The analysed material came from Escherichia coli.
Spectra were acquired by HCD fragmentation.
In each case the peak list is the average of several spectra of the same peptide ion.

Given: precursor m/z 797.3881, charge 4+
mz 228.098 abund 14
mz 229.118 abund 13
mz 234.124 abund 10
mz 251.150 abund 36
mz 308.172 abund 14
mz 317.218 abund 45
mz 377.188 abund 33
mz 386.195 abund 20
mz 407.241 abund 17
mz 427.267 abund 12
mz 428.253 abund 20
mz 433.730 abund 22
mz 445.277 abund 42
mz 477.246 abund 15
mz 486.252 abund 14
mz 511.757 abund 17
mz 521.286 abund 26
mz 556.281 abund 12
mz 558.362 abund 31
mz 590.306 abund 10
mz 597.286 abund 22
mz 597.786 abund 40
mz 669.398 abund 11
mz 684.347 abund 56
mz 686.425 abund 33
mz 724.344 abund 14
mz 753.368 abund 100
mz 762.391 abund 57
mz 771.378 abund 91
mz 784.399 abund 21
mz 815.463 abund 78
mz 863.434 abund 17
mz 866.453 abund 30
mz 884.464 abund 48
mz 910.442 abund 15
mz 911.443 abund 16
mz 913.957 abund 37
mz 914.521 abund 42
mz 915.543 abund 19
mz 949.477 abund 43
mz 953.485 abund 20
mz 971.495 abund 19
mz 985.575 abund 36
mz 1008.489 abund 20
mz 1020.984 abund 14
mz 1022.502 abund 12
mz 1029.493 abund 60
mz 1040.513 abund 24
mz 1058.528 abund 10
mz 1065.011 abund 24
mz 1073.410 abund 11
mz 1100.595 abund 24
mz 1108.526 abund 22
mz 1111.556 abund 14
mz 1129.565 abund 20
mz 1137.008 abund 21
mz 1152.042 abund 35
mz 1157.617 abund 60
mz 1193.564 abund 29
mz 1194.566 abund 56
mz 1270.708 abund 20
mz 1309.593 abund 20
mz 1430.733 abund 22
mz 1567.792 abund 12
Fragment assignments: 229.118 -> int VE, 251.150 -> b2, 308.172 -> b3, 317.218 -> y3, 377.188 -> b7-H2O++, 386.195 -> b7++, 407.241 -> b4, 427.267 -> y4-H2O, 428.253 -> y4-NH3, 433.730 -> b8-H2O++, 445.277 -> y4, 477.246 -> b9-H2O++, 486.252 -> b9++, 521.286 -> b5, 556.281 -> b11-H2O++, 558.362 -> y5, 669.398 -> y6-NH3, 684.347 -> b6, 686.425 -> y6, 753.368 -> b7-H2O, 771.378 -> b7, 784.399 -> y14++, 815.463 -> y7, 863.434 -> y16++, 866.453 -> b8-H2O, 884.464 -> b8, 913.957 -> y17++, 949.477 -> y18++, 953.485 -> b9-H2O, 971.495 -> b9, 985.575 -> y9, 1020.984 -> y19-NH3++, 1029.493 -> y19++, 1040.513 -> b10-H2O, 1058.528 -> b10, 1065.011 -> y20++, 1100.595 -> y10, 1108.526 -> y21++, 1111.556 -> b11-H2O, 1129.565 -> b11, 1137.008 -> b22++, 1152.042 -> y22++, 1157.617 -> y11, 1270.708 -> y12, 1430.733 -> y13, 1567.792 -> y14
Top hit: IHGVNYSISSAC(+57.02)ATSAHC(+57.02)IGN(+0.98)AVEQIQLGK
Estimated confidence: 0.99
Next best: none
Mods: carbamidomethylation on C12, carbamidomethylation on C18 and deamidation on N21; Molecular formula: C134H216N40O46S2; Explained intensity: 77%; Source protein: 3-oxoacyl-[acyl-carrier-protein] synthase 1 (fabB, P0A953); Taxon: Escherichia coli